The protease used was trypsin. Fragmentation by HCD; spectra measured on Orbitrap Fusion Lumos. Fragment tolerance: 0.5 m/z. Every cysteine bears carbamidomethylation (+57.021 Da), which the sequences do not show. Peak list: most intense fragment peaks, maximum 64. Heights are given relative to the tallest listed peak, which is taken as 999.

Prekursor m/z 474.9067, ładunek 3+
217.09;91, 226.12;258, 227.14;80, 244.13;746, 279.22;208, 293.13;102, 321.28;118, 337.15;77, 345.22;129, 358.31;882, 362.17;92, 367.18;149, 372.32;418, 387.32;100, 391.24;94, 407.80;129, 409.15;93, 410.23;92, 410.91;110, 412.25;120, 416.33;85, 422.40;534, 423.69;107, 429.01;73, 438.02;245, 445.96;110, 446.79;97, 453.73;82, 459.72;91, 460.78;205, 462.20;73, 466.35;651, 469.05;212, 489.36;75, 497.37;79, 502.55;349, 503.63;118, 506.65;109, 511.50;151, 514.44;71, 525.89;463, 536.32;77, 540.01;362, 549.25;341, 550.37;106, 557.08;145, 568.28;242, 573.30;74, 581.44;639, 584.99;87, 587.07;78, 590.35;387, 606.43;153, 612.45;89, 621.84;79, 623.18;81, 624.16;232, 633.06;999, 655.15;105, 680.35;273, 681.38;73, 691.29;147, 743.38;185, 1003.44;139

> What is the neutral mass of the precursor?
A neutral mass of 1421.698 Da follows from (m/z − 1.00728) × 3.

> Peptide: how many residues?
A total of 13 residues.

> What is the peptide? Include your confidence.
* SAPRHGHMGFTPK (confidence 0.99)

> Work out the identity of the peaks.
{"226.12": "y2-H2O", "244.13": "y2", "345.22": "y3", "372.32": "b7 2+", "409.15": "y7 2+", "412.25": "b4", "422.40": "y11 3+", "438.02": "y8 2+ or b8 2+", "466.35": "b9 2+", "469.05": "precursor-H2O 3+", "497.37": "y9-H2O 2+", "540.01": "b10 2+", "549.25": "y5 or b5", "581.44": "b11-H2O 2+", "590.35": "b11 2+", "606.43": "b6", "633.06": "y11 2+", "680.35": "y6", "681.38": "y6 isotope", "743.38": "b7"}